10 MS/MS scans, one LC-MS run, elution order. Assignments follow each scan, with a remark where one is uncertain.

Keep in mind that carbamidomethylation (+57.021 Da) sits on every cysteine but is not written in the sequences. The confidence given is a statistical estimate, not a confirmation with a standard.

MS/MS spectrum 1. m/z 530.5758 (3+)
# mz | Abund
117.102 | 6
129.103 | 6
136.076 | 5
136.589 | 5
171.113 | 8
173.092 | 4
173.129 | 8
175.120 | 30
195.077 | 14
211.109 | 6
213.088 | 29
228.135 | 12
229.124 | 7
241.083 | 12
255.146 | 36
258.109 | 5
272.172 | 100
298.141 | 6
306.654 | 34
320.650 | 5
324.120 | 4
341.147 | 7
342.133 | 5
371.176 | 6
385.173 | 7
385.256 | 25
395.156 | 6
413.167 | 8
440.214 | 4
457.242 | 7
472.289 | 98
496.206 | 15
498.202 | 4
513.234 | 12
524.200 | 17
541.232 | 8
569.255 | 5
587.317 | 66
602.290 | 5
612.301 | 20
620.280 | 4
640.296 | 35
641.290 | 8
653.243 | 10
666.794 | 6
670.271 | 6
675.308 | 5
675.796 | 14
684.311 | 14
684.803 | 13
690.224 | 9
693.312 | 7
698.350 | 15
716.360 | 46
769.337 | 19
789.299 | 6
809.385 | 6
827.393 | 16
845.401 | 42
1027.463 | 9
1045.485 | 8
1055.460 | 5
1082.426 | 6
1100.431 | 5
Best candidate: no reliable match

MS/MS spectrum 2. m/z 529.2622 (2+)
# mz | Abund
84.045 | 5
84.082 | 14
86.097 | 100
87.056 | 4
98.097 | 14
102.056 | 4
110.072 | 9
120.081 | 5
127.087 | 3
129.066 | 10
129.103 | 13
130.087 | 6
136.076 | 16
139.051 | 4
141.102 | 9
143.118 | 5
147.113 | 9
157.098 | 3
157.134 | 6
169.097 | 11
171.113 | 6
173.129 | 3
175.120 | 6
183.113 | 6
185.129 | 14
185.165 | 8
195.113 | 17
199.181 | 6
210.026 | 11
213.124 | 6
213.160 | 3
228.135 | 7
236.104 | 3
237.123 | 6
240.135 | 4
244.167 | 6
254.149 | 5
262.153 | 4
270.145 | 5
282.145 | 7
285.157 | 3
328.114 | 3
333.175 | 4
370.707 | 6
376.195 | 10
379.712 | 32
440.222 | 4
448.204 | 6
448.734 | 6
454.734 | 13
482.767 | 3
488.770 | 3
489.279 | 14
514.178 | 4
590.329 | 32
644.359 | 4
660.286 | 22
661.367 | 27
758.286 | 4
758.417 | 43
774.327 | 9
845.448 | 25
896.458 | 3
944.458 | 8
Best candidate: LGLNPDDGEK, probability 0.90
Intensity explained: 32%
Organism: Gibberella zeae
Stretches of unproven order: L1-G2, P5-D6, G8-E9
Explained peaks:
84.045 → imm. E-H2O
84.082 → imm. K-NH3
86.097 → imm. L/I
87.056 → imm. N
102.056 → imm. E
129.103 → y1-H2O
130.087 → y1-NH3
143.118 → a2
147.113 → y1
171.113 → b2
285.157 → internal GLN
328.114 → internal PDD
333.175 → y3
448.204 → y4
514.178 → internal PDDGE
660.286 → y6
774.327 → y7

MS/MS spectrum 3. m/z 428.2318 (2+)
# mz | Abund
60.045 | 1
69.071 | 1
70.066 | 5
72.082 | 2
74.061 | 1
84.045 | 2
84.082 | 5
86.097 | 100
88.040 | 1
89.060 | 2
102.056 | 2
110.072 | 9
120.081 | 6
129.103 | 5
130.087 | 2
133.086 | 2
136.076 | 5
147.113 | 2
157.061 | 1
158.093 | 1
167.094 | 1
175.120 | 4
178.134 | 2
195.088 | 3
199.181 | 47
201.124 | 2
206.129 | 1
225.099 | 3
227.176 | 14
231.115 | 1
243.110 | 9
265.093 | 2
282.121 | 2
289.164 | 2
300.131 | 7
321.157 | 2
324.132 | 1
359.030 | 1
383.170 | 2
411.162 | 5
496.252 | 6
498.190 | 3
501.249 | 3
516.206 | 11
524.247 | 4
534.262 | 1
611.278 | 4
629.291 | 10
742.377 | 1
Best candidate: none found

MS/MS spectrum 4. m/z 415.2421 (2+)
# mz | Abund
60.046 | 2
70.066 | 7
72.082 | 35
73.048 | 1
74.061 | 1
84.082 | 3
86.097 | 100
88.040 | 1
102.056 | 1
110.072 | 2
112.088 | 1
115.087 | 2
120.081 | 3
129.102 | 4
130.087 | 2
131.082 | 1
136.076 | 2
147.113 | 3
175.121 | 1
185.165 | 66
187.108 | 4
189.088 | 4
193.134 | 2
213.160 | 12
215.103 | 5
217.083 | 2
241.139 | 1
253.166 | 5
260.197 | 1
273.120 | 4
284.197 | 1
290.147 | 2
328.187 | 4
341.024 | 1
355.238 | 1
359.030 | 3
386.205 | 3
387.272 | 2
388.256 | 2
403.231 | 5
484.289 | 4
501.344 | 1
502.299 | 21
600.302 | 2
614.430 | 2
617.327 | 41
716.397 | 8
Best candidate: IVDLQNK, probability 0.60; else none of these, probability 0.40
Explained peaks:
72.082 → imm. V
84.082 → imm. K-NH3
86.097 → imm. L/I
88.040 → imm. D
129.102 → y1-H2O
130.087 → y1-NH3
147.113 → y1
185.165 → a2
187.108 → internal VD-CO
213.160 → b2
215.103 → internal VD
328.187 → b3
484.289 → y4-H2O
502.299 → y4
600.302 → y5-NH3
617.327 → y5
716.397 → y6

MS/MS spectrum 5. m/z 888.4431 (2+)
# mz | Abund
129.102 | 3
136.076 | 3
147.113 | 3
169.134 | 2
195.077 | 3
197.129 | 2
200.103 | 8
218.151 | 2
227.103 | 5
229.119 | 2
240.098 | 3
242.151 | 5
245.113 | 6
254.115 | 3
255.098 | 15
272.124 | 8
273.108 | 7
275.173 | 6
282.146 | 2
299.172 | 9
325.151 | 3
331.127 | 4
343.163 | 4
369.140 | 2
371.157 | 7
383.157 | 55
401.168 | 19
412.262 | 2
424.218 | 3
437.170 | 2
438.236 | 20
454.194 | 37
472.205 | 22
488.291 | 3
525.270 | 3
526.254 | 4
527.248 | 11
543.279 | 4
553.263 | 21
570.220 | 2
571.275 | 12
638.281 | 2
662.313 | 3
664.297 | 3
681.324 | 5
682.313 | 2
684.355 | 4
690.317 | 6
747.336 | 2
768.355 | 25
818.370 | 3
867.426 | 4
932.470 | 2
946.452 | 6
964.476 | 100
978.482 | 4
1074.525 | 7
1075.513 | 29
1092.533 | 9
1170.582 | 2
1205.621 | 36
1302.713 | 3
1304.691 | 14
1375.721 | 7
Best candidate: no reliable match

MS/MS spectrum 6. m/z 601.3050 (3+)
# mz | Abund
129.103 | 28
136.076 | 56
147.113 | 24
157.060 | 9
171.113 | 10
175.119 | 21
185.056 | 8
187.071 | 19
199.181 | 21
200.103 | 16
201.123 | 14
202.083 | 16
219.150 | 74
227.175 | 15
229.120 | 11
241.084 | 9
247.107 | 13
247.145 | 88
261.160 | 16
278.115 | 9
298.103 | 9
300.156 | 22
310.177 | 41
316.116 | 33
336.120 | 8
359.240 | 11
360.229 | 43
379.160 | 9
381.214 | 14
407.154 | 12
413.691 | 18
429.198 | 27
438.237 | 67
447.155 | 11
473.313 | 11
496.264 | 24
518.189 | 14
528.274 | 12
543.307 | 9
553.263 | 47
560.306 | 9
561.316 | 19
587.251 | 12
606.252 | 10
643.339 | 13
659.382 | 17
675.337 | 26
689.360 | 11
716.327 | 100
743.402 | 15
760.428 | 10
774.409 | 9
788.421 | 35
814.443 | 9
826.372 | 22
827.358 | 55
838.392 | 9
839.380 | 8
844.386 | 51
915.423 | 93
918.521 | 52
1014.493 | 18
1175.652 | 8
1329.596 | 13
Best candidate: unknown

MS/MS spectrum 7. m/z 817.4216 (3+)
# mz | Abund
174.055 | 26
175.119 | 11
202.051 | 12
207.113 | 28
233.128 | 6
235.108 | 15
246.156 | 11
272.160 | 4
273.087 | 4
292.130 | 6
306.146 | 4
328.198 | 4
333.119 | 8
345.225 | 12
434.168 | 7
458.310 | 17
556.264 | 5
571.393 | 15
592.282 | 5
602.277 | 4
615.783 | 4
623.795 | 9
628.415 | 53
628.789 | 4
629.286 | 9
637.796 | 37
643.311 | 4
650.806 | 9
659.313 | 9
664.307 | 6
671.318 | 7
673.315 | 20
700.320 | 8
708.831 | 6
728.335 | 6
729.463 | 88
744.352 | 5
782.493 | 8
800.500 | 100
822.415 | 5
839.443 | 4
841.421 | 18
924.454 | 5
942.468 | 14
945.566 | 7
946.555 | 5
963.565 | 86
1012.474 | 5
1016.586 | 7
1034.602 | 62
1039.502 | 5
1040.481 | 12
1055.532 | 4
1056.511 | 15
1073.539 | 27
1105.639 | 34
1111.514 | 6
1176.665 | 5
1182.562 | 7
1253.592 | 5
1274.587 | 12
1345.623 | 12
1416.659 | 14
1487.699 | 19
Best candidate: unknown

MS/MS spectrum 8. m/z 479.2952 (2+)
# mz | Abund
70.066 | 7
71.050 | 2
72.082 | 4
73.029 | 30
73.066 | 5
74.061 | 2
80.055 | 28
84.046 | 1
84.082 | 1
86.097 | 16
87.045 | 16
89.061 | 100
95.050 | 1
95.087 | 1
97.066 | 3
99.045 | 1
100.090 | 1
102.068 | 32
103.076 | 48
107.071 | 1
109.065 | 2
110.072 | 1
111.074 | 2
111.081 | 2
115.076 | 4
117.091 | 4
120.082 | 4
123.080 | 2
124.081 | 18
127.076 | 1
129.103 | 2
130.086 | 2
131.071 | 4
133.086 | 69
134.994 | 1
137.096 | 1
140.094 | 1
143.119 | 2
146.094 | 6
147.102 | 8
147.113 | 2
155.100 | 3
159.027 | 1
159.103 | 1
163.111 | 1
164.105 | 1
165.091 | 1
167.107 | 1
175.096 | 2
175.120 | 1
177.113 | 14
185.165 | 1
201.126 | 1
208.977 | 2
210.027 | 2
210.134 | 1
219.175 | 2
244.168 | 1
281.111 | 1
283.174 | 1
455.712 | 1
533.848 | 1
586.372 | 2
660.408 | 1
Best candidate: unassigned

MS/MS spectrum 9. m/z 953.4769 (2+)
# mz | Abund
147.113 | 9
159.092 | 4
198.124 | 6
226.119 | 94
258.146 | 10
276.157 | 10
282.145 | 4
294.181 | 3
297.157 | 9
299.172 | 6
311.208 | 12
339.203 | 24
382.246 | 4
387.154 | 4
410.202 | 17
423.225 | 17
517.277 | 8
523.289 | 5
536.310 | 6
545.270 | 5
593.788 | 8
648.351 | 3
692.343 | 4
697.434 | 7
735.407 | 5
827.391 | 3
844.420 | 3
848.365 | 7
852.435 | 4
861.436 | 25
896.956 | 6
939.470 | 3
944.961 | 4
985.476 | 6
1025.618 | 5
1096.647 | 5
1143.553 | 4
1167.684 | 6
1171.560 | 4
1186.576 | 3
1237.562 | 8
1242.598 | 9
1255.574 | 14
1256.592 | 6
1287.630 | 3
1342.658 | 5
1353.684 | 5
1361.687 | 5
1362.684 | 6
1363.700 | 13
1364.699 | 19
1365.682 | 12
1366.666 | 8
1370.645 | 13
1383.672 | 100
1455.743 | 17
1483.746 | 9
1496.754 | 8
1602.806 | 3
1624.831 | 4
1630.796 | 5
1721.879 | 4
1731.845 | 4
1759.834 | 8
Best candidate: no reliable match

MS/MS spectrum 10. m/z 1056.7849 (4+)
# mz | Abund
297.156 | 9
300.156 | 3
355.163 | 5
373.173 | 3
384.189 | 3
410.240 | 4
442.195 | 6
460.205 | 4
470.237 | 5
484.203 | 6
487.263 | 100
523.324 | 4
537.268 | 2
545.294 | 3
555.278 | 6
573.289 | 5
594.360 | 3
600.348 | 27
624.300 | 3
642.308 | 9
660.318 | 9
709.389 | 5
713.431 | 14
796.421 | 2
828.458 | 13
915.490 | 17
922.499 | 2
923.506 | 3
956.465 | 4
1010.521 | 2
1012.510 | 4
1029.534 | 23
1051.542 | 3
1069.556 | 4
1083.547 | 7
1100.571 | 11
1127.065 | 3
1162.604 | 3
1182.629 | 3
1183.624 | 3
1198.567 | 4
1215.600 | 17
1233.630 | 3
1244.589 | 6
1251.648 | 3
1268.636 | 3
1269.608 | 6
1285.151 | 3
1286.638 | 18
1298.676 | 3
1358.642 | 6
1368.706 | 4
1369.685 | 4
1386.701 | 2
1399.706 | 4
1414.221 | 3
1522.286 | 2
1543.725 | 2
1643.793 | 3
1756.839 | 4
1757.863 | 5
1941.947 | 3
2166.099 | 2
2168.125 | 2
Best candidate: unassigned

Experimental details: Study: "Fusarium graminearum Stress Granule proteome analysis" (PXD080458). Sample source (organism): Fusarium graminearum. The sample: extract: stress granule-enriched fraction. Protease for the digest: trypsin. The experiment used Q Exactive as its mass spectrometer.